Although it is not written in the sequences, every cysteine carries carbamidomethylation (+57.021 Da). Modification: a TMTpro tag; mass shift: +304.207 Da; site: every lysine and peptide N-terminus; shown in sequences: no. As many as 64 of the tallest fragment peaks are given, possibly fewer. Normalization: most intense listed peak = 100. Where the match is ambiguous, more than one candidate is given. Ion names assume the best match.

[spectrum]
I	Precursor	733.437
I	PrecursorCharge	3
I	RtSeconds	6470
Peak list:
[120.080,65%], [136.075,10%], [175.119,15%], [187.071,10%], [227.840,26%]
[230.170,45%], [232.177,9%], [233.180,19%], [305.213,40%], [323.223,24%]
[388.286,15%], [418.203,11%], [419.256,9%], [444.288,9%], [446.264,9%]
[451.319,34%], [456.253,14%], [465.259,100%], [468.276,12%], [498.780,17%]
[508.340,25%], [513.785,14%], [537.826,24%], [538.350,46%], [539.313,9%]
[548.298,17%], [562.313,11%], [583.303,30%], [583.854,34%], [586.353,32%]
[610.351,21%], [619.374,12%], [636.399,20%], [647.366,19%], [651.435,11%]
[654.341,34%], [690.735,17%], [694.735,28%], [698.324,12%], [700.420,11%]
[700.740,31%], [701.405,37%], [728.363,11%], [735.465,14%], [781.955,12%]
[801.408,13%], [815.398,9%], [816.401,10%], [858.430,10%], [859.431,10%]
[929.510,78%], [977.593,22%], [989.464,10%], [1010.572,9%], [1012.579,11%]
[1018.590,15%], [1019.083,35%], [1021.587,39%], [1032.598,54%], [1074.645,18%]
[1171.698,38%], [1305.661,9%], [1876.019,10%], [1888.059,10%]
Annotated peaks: [(1032.60, "y7"), (305.21, "whole tag"), (583.85, "b5^2"), (451.32, "y1"), (508.34, "y2"), (636.40, "y3"), (647.37, "b3"), (548.30, "b2"), (735.47, "y4"), (468.28, "y6^2"), (619.37, "a3"), (781.96, "b9^2"), (419.26, "b1")]
Likeliest peptide: NEVSKPAEVQGK (99%)
PTMs: only the fixed ones; Chemical formula: C78[13C]21H167N19[15N]6O29; Matched intensity: 21%; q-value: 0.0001; Measured neutral mass: 2197.289 Da; Order not fixed by the main ion series: S4-K5, A7-E8

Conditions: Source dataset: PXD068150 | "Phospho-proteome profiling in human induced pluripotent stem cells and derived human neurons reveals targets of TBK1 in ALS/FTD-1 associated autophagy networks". Organism: Homo sapiens. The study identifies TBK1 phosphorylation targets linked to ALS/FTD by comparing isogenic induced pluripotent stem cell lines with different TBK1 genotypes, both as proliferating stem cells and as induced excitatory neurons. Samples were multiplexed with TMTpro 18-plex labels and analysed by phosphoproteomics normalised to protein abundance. Proteins were cut into peptides with trypsin. The fragmentation method was HCD.